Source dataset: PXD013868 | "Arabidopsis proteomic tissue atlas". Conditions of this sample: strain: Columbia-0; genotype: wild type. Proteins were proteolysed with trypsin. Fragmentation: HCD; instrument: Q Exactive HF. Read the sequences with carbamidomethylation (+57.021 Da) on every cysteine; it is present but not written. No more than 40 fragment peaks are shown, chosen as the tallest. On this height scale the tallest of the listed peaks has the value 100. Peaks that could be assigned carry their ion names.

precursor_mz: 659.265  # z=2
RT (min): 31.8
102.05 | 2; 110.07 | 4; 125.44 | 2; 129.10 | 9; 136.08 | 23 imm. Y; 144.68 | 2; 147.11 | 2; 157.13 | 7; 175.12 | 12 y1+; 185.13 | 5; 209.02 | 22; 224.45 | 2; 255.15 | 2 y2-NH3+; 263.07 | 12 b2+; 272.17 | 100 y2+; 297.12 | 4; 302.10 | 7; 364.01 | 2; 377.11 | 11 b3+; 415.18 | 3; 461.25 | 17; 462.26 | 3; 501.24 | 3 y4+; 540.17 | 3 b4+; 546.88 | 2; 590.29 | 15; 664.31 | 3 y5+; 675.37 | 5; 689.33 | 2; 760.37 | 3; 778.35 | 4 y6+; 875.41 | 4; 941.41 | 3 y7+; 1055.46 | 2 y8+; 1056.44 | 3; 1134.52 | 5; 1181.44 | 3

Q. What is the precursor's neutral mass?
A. The neutral mass is 1316.515 Da, from (m/z − 1.00728) × 2.

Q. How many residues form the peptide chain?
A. It has 10 residues.

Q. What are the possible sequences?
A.
1. M[Oxidation]DNYNYNDPR - almost certain

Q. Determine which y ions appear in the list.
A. y1, y2, y4, y5, y6, y7 and y8.

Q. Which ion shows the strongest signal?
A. The signal at m/z 272.17 corresponds to y2+, namely the last 2 residues (PR), charge 1+.

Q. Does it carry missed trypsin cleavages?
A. Missed cleavages: none.